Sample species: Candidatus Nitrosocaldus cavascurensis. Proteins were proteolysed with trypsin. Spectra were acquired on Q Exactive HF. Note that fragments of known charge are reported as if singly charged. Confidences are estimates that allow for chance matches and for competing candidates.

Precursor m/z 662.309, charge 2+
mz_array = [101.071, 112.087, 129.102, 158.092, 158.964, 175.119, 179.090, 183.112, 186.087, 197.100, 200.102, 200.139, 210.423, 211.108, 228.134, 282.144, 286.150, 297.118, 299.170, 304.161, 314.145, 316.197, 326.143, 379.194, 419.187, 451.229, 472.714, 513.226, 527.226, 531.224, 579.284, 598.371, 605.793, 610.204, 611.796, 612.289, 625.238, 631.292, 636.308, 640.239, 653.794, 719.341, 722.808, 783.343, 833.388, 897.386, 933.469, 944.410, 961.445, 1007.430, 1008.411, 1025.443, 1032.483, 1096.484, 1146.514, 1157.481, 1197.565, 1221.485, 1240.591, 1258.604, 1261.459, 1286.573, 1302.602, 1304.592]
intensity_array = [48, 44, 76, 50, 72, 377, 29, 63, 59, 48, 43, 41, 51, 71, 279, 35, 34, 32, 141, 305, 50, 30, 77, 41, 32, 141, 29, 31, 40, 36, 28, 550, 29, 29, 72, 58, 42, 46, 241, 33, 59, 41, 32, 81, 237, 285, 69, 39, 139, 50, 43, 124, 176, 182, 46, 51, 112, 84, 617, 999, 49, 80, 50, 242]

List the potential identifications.
1) INAQNM(ox)GQFER - firm

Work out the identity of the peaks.
101.071 -> imm. Q, 112.087 -> imm. R-17, 158.092 -> y1-17, 175.119 -> y1, 200.139 -> a2, 211.108 -> b2-17, 228.134 -> b2, 282.144 -> b3-17, 286.150 -> y2-18, 299.170 -> b3, 304.161 -> y2, 314.145 -> int. NAQ, 451.229 -> y3, 513.226 -> y8^2, 579.284 -> y4, 636.308 -> y5, 653.794 -> parent-17^2, 719.341 -> y6-64, 783.343 -> y6, 833.388 -> y7-64, 897.386 -> y7, 961.445 -> y8-64, 1007.430 -> y8-18, 1008.411 -> y8-17, 1025.443 -> y8, 1032.483 -> y9-64, 1096.484 -> y9

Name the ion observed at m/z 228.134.
The ion at m/z 228.134 is b2, corresponding to the first 2 residues (IN), charge 1+.